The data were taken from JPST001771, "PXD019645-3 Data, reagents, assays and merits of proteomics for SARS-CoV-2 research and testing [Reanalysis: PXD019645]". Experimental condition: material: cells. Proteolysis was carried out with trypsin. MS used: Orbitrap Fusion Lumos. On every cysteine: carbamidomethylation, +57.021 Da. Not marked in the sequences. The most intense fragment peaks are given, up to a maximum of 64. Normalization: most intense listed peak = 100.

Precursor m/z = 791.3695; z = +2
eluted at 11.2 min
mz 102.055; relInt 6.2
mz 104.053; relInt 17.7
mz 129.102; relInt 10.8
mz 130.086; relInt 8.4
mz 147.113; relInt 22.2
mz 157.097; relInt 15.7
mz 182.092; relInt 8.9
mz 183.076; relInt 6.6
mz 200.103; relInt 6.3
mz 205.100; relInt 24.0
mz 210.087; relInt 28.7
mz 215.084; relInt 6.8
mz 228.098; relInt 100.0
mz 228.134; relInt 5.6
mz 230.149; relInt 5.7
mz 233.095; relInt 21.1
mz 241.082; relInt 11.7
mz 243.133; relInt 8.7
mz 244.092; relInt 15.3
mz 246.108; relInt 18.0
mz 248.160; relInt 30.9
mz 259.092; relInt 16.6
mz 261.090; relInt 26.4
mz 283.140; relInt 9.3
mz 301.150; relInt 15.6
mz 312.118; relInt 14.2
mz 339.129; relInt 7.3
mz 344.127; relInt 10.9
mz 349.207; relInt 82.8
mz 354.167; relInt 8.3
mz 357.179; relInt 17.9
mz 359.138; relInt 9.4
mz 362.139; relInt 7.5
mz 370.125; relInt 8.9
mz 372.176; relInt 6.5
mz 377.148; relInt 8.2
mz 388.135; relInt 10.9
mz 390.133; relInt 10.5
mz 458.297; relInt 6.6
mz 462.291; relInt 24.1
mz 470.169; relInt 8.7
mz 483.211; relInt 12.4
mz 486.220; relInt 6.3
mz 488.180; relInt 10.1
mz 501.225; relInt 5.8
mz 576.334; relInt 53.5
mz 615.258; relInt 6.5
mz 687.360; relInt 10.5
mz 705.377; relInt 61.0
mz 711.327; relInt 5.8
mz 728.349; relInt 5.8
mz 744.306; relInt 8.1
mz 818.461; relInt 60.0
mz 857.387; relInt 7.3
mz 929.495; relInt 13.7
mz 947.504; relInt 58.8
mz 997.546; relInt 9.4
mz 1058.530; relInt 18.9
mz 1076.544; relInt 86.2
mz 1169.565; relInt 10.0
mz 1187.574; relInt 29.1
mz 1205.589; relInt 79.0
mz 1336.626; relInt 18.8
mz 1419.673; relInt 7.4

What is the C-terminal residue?
Lysine (K)

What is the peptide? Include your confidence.
GSTMEEELENITTK 0.99

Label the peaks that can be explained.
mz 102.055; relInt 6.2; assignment imm. E
mz 104.053; relInt 17.7; assignment imm. M
mz 129.102; relInt 10.8; assignment y1-H2O
mz 130.086; relInt 8.4; assignment y1-NH3
mz 147.113; relInt 22.2; assignment y1
mz 157.097; relInt 15.7; assignment unknown
mz 182.092; relInt 8.9; assignment unknown
mz 183.076; relInt 6.6; assignment unknown
mz 200.103; relInt 6.3; assignment unknown
mz 205.100; relInt 24.0; assignment internal TM-CO
mz 210.087; relInt 28.7; assignment unknown
mz 215.084; relInt 6.8; assignment internal TM-H2O
mz 228.098; relInt 100.0; assignment b3-H2O
mz 228.134; relInt 5.6; assignment internal NI
mz 230.149; relInt 5.7; assignment y2-H2O
mz 233.095; relInt 21.1; assignment internal TM
mz 241.082; relInt 11.7; assignment internal EE-H2O
mz 243.133; relInt 8.7; assignment internal EL
mz 244.092; relInt 15.3; assignment internal EN
mz 246.108; relInt 18.0; assignment b3
mz 248.160; relInt 30.9; assignment y2
mz 259.092; relInt 16.6; assignment internal EE
mz 261.090; relInt 26.4; assignment internal ME
mz 283.140; relInt 9.3; assignment unknown
mz 301.150; relInt 15.6; assignment unknown
mz 312.118; relInt 14.2; assignment unknown
mz 339.129; relInt 7.3; assignment unknown
mz 344.127; relInt 10.9; assignment internal TME-H2O
mz 349.207; relInt 82.8; assignment y3
mz 354.167; relInt 8.3; assignment internal EEL-H2O
mz 357.179; relInt 17.9; assignment internal LEN
mz 359.138; relInt 9.4; assignment b4-H2O
mz 362.139; relInt 7.5; assignment internal TME
mz 370.125; relInt 8.9; assignment internal EEE-H2O
mz 372.176; relInt 6.5; assignment internal EEL
mz 377.148; relInt 8.2; assignment b4
mz 388.135; relInt 10.9; assignment internal EEE
mz 390.133; relInt 10.5; assignment internal MEE
mz 458.297; relInt 6.6; assignment unknown
mz 462.291; relInt 24.1; assignment y4
mz 470.169; relInt 8.7; assignment unknown
mz 483.211; relInt 12.4; assignment unknown
mz 486.220; relInt 6.3; assignment internal ELEN
mz 488.180; relInt 10.1; assignment b5-H2O
mz 501.225; relInt 5.8; assignment unknown
mz 576.334; relInt 53.5; assignment y5
mz 615.258; relInt 6.5; assignment unknown
mz 687.360; relInt 10.5; assignment y6-H2O
mz 705.377; relInt 61.0; assignment y6
mz 711.327; relInt 5.8; assignment unknown
mz 728.349; relInt 5.8; assignment unknown
mz 744.306; relInt 8.1; assignment unknown
mz 818.461; relInt 60.0; assignment y7
mz 857.387; relInt 7.3; assignment unknown
mz 929.495; relInt 13.7; assignment y8-H2O
mz 947.504; relInt 58.8; assignment y8
mz 997.546; relInt 9.4; assignment unknown
mz 1058.530; relInt 18.9; assignment y9-H2O
mz 1076.544; relInt 86.2; assignment y9
mz 1169.565; relInt 10.0; assignment unknown
mz 1187.574; relInt 29.1; assignment y10-H2O
mz 1205.589; relInt 79.0; assignment y10
mz 1336.626; relInt 18.8; assignment y11
mz 1419.673; relInt 7.4; assignment y12-H2O

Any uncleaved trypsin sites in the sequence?
It has none.

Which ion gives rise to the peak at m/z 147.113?
Peak m/z 147.113 -> y1: the last residue (K), charge 1+.